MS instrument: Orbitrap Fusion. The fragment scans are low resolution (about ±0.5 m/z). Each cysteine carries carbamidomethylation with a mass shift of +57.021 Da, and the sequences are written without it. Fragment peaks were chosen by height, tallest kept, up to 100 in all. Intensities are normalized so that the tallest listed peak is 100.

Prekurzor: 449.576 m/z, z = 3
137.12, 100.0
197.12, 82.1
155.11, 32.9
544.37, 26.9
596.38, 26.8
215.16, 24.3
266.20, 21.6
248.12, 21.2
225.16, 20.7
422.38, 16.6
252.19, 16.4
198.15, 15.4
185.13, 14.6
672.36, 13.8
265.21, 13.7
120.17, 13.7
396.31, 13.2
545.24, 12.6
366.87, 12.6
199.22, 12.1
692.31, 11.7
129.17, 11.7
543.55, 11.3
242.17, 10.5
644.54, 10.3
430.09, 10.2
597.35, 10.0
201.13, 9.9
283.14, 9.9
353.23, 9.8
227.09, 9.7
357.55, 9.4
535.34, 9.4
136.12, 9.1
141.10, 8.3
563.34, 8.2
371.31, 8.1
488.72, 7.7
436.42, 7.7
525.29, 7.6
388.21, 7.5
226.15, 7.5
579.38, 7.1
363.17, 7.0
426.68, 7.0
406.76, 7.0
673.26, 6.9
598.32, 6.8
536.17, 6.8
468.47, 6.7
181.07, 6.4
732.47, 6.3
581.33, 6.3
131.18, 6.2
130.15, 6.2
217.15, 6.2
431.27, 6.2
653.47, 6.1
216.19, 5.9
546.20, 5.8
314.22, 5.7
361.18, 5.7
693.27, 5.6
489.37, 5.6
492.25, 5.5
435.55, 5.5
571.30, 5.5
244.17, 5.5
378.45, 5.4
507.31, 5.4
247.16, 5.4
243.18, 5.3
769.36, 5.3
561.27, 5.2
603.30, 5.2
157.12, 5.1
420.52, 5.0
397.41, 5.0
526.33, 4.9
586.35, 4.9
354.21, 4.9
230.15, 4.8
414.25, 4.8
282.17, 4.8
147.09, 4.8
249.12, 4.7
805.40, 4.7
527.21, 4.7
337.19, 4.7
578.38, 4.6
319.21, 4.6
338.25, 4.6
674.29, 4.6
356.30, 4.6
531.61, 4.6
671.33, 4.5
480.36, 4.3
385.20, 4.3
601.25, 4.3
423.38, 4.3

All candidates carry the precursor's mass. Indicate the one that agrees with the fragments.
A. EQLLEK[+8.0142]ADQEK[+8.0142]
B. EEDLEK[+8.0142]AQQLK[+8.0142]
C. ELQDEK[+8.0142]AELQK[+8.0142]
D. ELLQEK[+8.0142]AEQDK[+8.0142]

C
The b and y ions that match come to 8 for A, 5 for B, 12 for C and 7 for D.

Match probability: 99%
What each peak is: 137.12: y1-H2O | 155.11: y1 | 215.16: a2 | 225.16: b2-H2O | 265.21: y2-H2O | 266.20: y2-NH3 | 283.14: y2 | 353.23: b3-H2O | 366.87: y6^2 | 371.31: b3 | 396.31: y3 | 397.41: y3 M+1 | 525.29: y4 | 596.38: y5 | 597.35: y5 M+1 | 732.47: y6